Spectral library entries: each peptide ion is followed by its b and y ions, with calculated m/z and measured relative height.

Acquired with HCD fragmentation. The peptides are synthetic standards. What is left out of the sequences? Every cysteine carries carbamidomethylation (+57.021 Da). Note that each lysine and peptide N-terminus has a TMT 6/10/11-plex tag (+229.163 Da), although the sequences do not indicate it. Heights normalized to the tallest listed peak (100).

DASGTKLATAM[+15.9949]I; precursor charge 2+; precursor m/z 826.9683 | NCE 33
m/z 279.14 | relInt 14 | id y2+
m/z 345.20 | relInt 35 | id b1+
m/z 350.17 | relInt 4 | id y3+
m/z 416.23 | relInt 15 | id b2+
m/z 451.22 | relInt 4 | id y4+
m/z 503.27 | relInt 11 | id b3+
m/z 509.80 | relInt 18 | id b6++
m/z 522.26 | relInt 2 | id y5+
m/z 560.29 | relInt 2 | id b4+
m/z 566.34 | relInt 38 | id b7++
m/z 601.86 | relInt 59 | id b8++
m/z 652.38 | relInt 72 | id b9++
m/z 661.34 | relInt 6 | id b5+
m/z 687.90 | relInt 100 | id b10++
m/z 761.42 | relInt 46 | id b11++
m/z 992.60 | relInt 2 | id y7+
m/z 1018.59 | relInt 6 | id b6+
m/z 1131.68 | relInt 5 | id b7+
m/z 1150.67 | relInt 2 | id y9+
m/z 1202.71 | relInt 7 | id b8+
m/z 1237.70 | relInt 3 | id y10+
m/z 1303.76 | relInt 4 | id b9+
m/z 1308.74 | relInt 4 | id y11+
m/z 1374.80 | relInt 2 | id b10+

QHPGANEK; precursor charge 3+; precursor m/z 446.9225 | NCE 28
m/z 248.15 | relInt 8 | id b2++
m/z 296.67 | relInt 4 | id b3++
m/z 325.18 | relInt 31 | id b4++
m/z 358.23 | relInt 36 | id b1+
m/z 360.70 | relInt 10 | id b5++
m/z 376.28 | relInt 31 | id y1+
m/z 417.72 | relInt 8 | id b6++
m/z 422.74 | relInt 76 | id y6++
m/z 482.25 | relInt 4 | id b7++
m/z 491.27 | relInt 1 | id y7++
m/z 495.29 | relInt 100 | id b2+
m/z 505.32 | relInt 18 | id y2+
m/z 619.36 | relInt 28 | id y3+
m/z 649.36 | relInt 1 | id b4+
m/z 690.40 | relInt 18 | id y4+
m/z 720.40 | relInt 2 | id b5+
m/z 747.42 | relInt 29 | id y5+
m/z 844.47 | relInt 7 | id y6+

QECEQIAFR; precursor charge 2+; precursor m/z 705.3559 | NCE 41
m/z 175.12 | relInt 100 | id y1+
m/z 322.19 | relInt 15 | id y2+
m/z 358.23 | relInt 41 | id b1+
m/z 393.22 | relInt 16 | id y3+
m/z 487.27 | relInt 53 | id b2+
m/z 506.31 | relInt 13 | id y4+
m/z 634.37 | relInt 27 | id y5+
m/z 647.30 | relInt 44 | id b3+
m/z 763.41 | relInt 8 | id y6+
m/z 776.34 | relInt 69 | id b4+
m/z 904.40 | relInt 82 | id b5+
m/z 923.44 | relInt 25 | id y7+
m/z 1017.49 | relInt 15 | id b6+
m/z 1052.48 | relInt 17 | id y8+
m/z 1088.52 | relInt 8 | id b7+

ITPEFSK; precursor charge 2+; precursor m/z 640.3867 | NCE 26
m/z 343.25 | relInt 63 | id b1+
m/z 376.28 | relInt 5 | id y1+
m/z 444.30 | relInt 82 | id b2+
m/z 463.31 | relInt 5 | id y2+
m/z 469.26 | relInt 8 | id y6++
m/z 610.38 | relInt 19 | id y3+
m/z 670.40 | relInt 18 | id b4+
m/z 817.47 | relInt 5 | id b5+
m/z 836.47 | relInt 100 | id y5+
m/z 904.50 | relInt 4 | id b6+
m/z 937.52 | relInt 76 | id y6+

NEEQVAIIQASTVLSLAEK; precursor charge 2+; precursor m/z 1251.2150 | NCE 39
m/z 344.21 | relInt 16 | id b1+
m/z 376.28 | relInt 48 | id y1+
m/z 473.26 | relInt 26 | id b2+
m/z 505.32 | relInt 26 | id y2+
m/z 576.36 | relInt 33 | id y3+
m/z 602.30 | relInt 40 | id b3+
m/z 689.44 | relInt 19 | id y4+
m/z 730.36 | relInt 76 | id b4+
m/z 776.47 | relInt 32 | id y5+
m/z 829.43 | relInt 64 | id b5+
m/z 889.56 | relInt 26 | id y6+
m/z 900.46 | relInt 100 | id b6+
m/z 988.62 | relInt 10 | id y7+
m/z 1013.55 | relInt 63 | id b7+
m/z 1089.67 | relInt 10 | id y8+
m/z 1126.63 | relInt 29 | id b8+
m/z 1176.70 | relInt 14 | id y9+
m/z 1247.74 | relInt 15 | id y10+
m/z 1254.69 | relInt 12 | id b9+
m/z 1325.73 | relInt 5 | id b10+
m/z 1375.80 | relInt 12 | id y11+
m/z 1412.76 | relInt 3 | id b11+
m/z 1488.88 | relInt 15 | id y12+
m/z 1601.97 | relInt 5 | id y13+
m/z 1673.00 | relInt 6 | id y14+
m/z 1725.96 | relInt 2 | id b14+
m/z 1772.07 | relInt 3 | id y15+

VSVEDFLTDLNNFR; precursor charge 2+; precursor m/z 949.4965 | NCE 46
m/z 175.12 | relInt 48 | id y1+
m/z 322.19 | relInt 18 | id y2+
m/z 329.24 | relInt 57 | id b1+
m/z 416.27 | relInt 58 | id b2+
m/z 436.23 | relInt 10 | id y3+
m/z 515.34 | relInt 19 | id b3+
m/z 550.27 | relInt 10 | id y4+
m/z 644.38 | relInt 17 | id b4+
m/z 663.36 | relInt 67 | id y5+
m/z 759.41 | relInt 100 | id b5+
m/z 778.38 | relInt 6 | id y6+
m/z 879.43 | relInt 4 | id y7+
m/z 906.48 | relInt 26 | id b6+
m/z 992.52 | relInt 2 | id y8+
m/z 1019.56 | relInt 4 | id b7+
m/z 1139.58 | relInt 10 | id y9+
m/z 1235.64 | relInt 4 | id b9+
m/z 1254.61 | relInt 2 | id y10+
m/z 1569.75 | relInt 1 | id y13+